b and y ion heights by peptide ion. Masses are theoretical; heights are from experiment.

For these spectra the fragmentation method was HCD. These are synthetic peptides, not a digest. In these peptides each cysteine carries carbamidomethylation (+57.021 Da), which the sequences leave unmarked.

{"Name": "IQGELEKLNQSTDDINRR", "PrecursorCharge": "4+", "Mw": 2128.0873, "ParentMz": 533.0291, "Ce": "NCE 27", "MZ": [175.119,242.150,279.677,299.171,337.191,394.704,428.214,445.228,487.259,488.744,513.285,530.273,552.773,567.967,610.982,629.989,652.332,670.341,672.675,730.384,794.906,851.448,915.969], "i": [80,380,90,40,110,40,80,50,140,539,40,60,859,410,240,999,50,80,210,460,470,270,50], "ann": ["y1","b2","y4++","b3","y5++","y6++","b4","y7++","y12+++","y8++","b9++","y13+++","y9++","y14+++","y15+++","y16+++","b17+++","b6","y17+++","y12++","y13++","y14++","y15++"]}

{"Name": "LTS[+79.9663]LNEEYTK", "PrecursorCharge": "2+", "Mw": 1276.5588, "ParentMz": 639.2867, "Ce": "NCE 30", "MZ": [147.113,215.139,248.160,382.137,392.180,411.224,540.266,582.745,609.264,669.309,783.352,896.436,1063.434,1164.482], "i": [260,490,280,130,30,370,250,120,30,400,999,360,649,140], "ann": ["y1","b2","y2","b3","y6++","y3","y4","y9++","b5","y5","y6","y7","y8","y9"]}

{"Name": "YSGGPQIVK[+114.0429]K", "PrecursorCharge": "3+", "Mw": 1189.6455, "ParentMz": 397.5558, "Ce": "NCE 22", "MZ": [147.113,244.663,251.103,301.205,365.146,389.251,413.761,442.272,462.198,470.782,488.319,514.298,590.257,601.403,703.341,729.462,826.515,883.536], "i": [130,110,280,80,340,529,529,250,90,280,999,330,350,490,60,40,30,10], "ann": ["y1","y3++","b2","y4++","b4","y2","y6++","y7++","b5","y8++","y3","y9++","b6","y4","b7","y5","y6","y7"]}

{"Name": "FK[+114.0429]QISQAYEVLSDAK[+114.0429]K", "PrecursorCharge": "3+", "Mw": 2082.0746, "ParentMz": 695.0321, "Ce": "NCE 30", "MZ": [147.113,359.698,388.219,389.251,390.214,423.727,437.753,459.246,460.288,518.272,540.777,575.315,583.806,605.299,631.356,654.833,662.347,683.354,718.388,775.431,846.447,847.441,874.499,917.484,1003.542,1080.547,1166.605,1209.590,1237.642,1308.658], "i": [60,40,50,140,70,80,10,190,200,140,110,250,20,260,140,50,999,40,90,889,150,60,440,450,320,90,120,190,30,70], "ann": ["y1","b5++","y6++","y2","b2","b6++","y7++","b7++","y3","b3","b8++","y4","y9++","b9++","b4","b10++","y5","y11++","b5","y6","b6","y14++","y7","b7","y8","b8","y9","b9","y10","b10"]}

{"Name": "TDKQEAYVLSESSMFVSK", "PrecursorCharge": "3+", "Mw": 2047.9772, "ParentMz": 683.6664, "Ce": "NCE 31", "MZ": [147.113,217.082,234.145,333.213,337.161,418.693,468.227,473.235,480.282,602.278,611.322,673.315,698.354,785.386,836.378,914.429,935.447,1001.461,1048.531,1114.545,1213.613], "i": [150,210,450,250,30,130,140,100,290,140,140,380,310,709,759,470,669,999,40,330,80], "ann": ["y1","b2","y2","y3","b6++","b7++","b8++","b4","y4","b5","y5","b6","y6","y7","b7","y8","b8","y9","b9","y10","y11"]}

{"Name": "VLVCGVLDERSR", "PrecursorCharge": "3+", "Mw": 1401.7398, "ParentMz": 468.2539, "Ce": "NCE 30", "MZ": [175.119,213.160,274.151,388.206,418.252,466.251,529.280,546.267,547.295,595.801,652.343,775.406], "i": [40,200,110,30,40,180,10,579,60,999,240,20], "ann": ["y1","b2","y4++","y6++","y3","y8++","b5","y9++","y4","y10++","y11++","y6"]}

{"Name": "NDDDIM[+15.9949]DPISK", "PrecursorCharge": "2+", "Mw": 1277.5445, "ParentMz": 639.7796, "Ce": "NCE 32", "MZ": [147.113,230.077,234.145,345.104,347.229,410.218,444.282,460.131,559.309,573.215,706.344,720.250,819.428,835.277,934.455,1049.482,1164.509], "i": [120,460,480,100,40,50,999,280,260,40,559,10,190,10,190,260,50], "ann": ["y1","b2","y2","b3","y3","y7++","y4","b4","y5","b5","y6","b6","y7","b7","y8","y9","y10"]}

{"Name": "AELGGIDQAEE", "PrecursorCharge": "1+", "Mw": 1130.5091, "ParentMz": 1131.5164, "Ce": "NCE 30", "MZ": [148.060,201.087,277.103,314.171,348.140,371.193,428.214,476.199,541.298,591.226,656.325,761.331,784.384,818.353,855.421,931.437,984.463], "i": [110,609,150,360,170,180,999,190,470,120,410,70,410,100,410,140,80], "ann": ["y1","b2","y2","b3","y3","b4","b5","y4","b6","y5","b7","y7","b8","y8","b9","y9","b10"]}

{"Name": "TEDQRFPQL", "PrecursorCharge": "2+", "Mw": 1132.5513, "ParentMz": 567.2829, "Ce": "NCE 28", "MZ": [132.102,231.098,346.124,357.213,389.180,437.706,474.183,501.736,504.282,630.284,660.383,777.353,788.441,903.468,1002.464,1032.511], "i": [90,490,110,350,80,80,30,190,50,220,130,509,280,999,170,90], "ann": ["y1","b2","b3","y3","b6++","b7++","b4","b8++","y4","b5","y5","b6","y6","y7","b8","y8"]}

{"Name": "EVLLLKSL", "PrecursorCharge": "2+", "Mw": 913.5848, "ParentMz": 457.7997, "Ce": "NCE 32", "MZ": [132.102,219.134,229.118,287.202,342.202,347.229,460.313,573.397,686.481], "i": [145,113,500,32,113,999,758,483,322], "ann": ["y1","y2","b2","y5++","b3","y3","y4","y5","y6"]}

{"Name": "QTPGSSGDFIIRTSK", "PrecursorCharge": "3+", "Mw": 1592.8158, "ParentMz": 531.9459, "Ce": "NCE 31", "MZ": [147.113,230.114,234.145,302.692,335.193,359.235,432.769,490.282,491.294,518.793,562.309,604.378,605.825,634.336,682.862,717.462,724.362,733.386,864.530,979.557,1036.579,1123.611,1210.643,1267.664], "i": [70,160,20,20,20,20,100,20,90,40,80,230,130,300,999,130,10,30,90,30,50,30,20,40], "ann": ["y1","b2","y2","y5++","y3","y6++","y7++","y8++","y4","y9++","y10++","y5","y11++","y12++","y13++","y6","b14++","y14++","y7","y8","y9","y10","y11","y12"]}

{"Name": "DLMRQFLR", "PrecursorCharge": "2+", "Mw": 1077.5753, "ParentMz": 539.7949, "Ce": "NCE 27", "MZ": [175.119,229.118,396.197,425.739,435.271,482.281,516.260,563.330,644.318,791.387,904.471], "i": [190,60,20,10,30,999,40,40,30,60,200], "ann": ["y1","b2","b6++","y6++","y3","y7++","b4","y4","b5","b6","b7"]}

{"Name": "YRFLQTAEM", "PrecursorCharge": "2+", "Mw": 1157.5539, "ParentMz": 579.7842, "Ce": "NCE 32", "MZ": [150.058,279.101,320.172,350.138,354.695,405.219,467.240,580.324,708.383,809.430,880.468,1009.510], "i": [903,149,117,32,74,117,85,298,680,574,999,744], "ann": ["y1","y2","b2","y3","b5++","b6++","b3","b4","b5","b6","b7","b8"]}

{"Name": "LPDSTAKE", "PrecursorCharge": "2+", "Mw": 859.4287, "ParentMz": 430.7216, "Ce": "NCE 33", "MZ": [148.060,211.144,276.155,326.171,347.193,374.180,448.240,535.272,650.299,747.352], "i": [190,50,180,20,100,999,50,240,509,509], "ann": ["y1","b2","y2","b3","y3","y7++","y4","y5","y6","y7"]}